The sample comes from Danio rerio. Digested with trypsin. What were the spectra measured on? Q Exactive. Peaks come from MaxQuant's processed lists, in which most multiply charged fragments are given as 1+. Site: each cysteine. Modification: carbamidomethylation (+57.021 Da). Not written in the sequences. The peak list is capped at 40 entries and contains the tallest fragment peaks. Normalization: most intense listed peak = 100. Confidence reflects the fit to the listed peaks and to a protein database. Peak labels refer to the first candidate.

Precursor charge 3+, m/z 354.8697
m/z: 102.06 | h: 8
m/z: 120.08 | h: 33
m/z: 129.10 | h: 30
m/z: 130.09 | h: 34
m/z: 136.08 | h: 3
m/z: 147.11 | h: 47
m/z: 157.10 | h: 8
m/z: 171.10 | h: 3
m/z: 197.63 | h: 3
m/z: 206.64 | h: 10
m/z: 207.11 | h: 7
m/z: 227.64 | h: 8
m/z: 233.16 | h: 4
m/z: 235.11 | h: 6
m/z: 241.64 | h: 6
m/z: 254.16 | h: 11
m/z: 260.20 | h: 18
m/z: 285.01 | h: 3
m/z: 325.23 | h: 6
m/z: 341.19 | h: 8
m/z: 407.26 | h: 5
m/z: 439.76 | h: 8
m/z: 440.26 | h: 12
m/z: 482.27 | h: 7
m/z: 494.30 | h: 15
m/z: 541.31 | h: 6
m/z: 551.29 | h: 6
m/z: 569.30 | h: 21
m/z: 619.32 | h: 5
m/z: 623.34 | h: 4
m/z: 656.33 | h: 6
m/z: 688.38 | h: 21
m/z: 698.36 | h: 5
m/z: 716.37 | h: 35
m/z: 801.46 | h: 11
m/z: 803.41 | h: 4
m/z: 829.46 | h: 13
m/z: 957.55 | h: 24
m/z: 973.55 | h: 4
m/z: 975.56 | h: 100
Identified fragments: imm(E) = 102.06 | imm(F) = 120.08 | y(1)-H2O+ = 129.10 | y(1)-NH3+ = 130.09 | y(1)+ = 147.11 | a(2)+ = 157.10 | b(3)++ = 171.10 | internal SF-CO = 207.11 | internal SF = 235.11 | internal PR = 254.16 | y(2)+ = 260.20 | b(3)+ = 341.19 | y(3)+ = 407.26 | y(7)++ = 439.76 | b(4)+ = 440.26 | internal PRVE = 482.27 | y(4)+ = 494.30 | a(5)+ = 541.31 | b(5)-H2O+ = 551.29 | b(5)+ = 569.30 | y(5)+ = 623.34 | b(6)+ = 656.33 | internal PRVESF = 716.37 | b(7)+ = 803.41 | y(8)-H2O+ = 957.55 | y(8)+ = 975.56
Best candidate: SPRVESFIK
ID confidence: very high
Modifications: none
Molecular formula: C48H79N13O14
Precursor error: +0.3 ppm
Share of listed intensity explained: 82%
Observed mass: 1061.587 Da
Residues whose order the peaks leave open: none